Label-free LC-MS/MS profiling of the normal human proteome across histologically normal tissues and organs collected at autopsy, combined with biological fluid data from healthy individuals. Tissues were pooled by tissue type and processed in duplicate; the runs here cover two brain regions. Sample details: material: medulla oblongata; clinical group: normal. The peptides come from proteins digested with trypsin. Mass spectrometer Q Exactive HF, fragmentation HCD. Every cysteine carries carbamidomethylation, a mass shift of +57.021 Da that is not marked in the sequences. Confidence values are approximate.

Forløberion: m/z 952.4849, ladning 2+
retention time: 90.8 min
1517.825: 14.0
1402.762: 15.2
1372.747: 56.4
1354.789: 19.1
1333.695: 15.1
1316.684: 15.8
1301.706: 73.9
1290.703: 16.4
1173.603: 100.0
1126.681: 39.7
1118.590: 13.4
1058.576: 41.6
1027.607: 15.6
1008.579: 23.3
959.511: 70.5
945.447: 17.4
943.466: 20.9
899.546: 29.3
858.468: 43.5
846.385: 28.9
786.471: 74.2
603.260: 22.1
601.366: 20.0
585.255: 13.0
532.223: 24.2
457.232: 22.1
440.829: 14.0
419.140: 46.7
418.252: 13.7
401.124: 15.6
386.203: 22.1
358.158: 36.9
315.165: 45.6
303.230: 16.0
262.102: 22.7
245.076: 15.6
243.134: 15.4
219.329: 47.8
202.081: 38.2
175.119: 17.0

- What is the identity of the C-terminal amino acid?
  Arginine (R)

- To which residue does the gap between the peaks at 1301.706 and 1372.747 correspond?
  The residue matching the gap of 71.041 is alanine (A), residue mass 71.037.

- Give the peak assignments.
  y1 +R (175.119), y5 (601.366), y8 +GAE (858.468), y9 +T (959.511), y10 +V (1058.576), y11 +D (1173.603), y12 +K (1301.706), y13 +A (1372.747), b4 (419.140), b5 +L (532.223), b6 +A (603.260), b8 +KD (846.385), b9 +V (945.447), b4-H2O (401.124), b6-H2O (585.255), a3 (262.102), precursor-H2O++ (943.466), internal EL (243.134), internal DE (245.076), internal AKD (315.165), internal DEL (358.158)

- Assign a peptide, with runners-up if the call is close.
  * SSDELAKDVTGAEALLER (secure)

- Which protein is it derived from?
  Spectrin alpha chain, non-erythrocytic 1 (SPTAN1, Q13813), residues 1363 to 1380.

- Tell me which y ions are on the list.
  y1, y5, y8, y9, y10, y11, y12 and y13.

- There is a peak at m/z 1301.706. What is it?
  Peak at m/z 1301.706, assigned y12: the last 12 residues (KDVTGAEALLER), charge 1+.